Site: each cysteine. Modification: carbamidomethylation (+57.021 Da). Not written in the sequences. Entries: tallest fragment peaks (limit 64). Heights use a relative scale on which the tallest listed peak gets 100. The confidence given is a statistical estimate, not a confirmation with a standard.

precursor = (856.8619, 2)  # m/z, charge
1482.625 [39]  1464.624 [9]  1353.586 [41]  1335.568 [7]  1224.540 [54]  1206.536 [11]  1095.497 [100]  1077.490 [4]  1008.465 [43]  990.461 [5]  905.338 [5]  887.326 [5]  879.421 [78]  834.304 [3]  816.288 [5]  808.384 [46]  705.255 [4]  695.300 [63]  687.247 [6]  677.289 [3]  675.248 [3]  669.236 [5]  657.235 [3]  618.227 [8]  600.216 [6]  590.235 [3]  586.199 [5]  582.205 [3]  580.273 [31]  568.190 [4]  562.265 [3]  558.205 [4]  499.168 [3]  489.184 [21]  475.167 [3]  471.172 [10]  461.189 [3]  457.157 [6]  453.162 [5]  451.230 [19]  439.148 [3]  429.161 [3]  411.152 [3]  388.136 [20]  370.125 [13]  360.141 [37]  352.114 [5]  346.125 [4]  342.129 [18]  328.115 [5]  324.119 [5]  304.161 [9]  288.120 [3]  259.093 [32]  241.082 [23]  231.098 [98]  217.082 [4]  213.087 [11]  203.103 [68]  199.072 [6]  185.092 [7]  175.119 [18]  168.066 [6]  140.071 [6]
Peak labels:
175.12 y1 +R
304.16 y2 +E
451.23 y3 +F
580.27 y4 +E
695.30 y5 +D
808.38 y6 +I
879.42 y7 +A
1008.47 y8 +E
1095.50 y9 +S
1224.54 y10 +E
1353.59 y11 +E
677.29 y11(2+)
1482.63 y12 +E
231.10 b2 +TE
360.14 b3 +E
489.18 b4 +E
618.23 b5 +E
705.26 b6 +S
834.30 b7 +E
905.34 b8 +A
562.27 y4-H2O
990.46 y8-H2O
1077.49 y9-H2O
1206.54 y10-H2O
1335.57 y11-H2O
1464.62 y12-H2O
213.09 b2-H2O
342.13 b3-H2O
471.17 b4-H2O
600.22 b5-H2O
687.25 b6-H2O
816.29 b7-H2O
887.33 b8-H2O
203.10 a2
461.19 a4
590.24 a5
199.07 internal ES-H2O
217.08 internal ES
241.08 internal EE-H2O
259.09 internal EE
288.12 internal SEA
328.12 internal EES-H2O
346.13 internal EES
370.13 internal EEE-H2O
388.14 internal EEE
475.17 internal EEES
Call: TEEEESEAIDEFER [0.99]
Mods: none
Elemental formula: C70H105N17O33
Error: +1.9 ppm
Matched intensity: 93%
Cleavages seen: 12 of 13
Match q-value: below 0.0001
From protein: Bacteriocin immunity protein (GPY51_16180, A0A6L9JRJ9)
Protein's organism: Photorhabdus laumondii
Order not fixed by the main ion series: T1-E2

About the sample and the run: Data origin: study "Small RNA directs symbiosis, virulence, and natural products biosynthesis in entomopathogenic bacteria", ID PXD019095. The specimen is from Photorhabdus laumondii. Proteolytic enzyme: trypsin. Spectra from Q Exactive.